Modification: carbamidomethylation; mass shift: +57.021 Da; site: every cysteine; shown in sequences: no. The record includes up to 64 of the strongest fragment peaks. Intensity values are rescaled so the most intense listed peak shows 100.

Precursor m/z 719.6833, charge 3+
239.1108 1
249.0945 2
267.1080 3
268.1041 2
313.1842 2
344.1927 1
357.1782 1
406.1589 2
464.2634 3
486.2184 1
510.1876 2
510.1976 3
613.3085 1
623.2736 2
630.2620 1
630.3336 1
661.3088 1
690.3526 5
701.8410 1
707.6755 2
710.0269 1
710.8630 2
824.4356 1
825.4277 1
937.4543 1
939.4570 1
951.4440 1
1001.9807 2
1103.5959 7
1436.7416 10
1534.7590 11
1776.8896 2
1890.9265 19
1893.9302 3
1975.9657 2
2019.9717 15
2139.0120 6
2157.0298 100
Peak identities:
- y4, 464.2634
- y6, 690.3526
- y10, 1103.5959
- y13^2, 710.8630
- y15, 1534.7590
- y16^2, 824.4356
- y17, 1776.8896
- y18, 1890.9265
- y19, 2019.9717
- b2, 267.1080
- b4, 510.1976
- b5, 623.2736
- y18-NH3^2, 937.4543
- y19-NH3^2, 1001.9807
- b2-H2O, 249.0945
- a2, 239.1108
- precursor, 2157.0298
- internal-NEI, 357.1782
- internal-ENEI, 486.2184
Plausible peptides: {"HENEIGGTTDVASRPEFAAR": "high, 90%"}
Mods: none
Calculated monoisotopic mass: 2156.0247 Da
Share of listed intensity explained: 81%
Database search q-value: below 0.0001
Protein match: glycerophosphodiester phosphodiesterase (CCNA_03381, A0A0H3CC62)
Organism: Caulobacter vibrioides
Stretches of unproven order: T8-D10, V11-R14, P15-E16, F17-R20

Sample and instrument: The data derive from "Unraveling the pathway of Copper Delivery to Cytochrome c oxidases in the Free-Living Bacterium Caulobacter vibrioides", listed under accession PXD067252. Species sampled: Caulobacter vibrioides NA1000. Experimental condition: strain: NA1000; material: whole cells. The proteins had been digested by trypsin. The mass spectrometer was timsTOF Pro.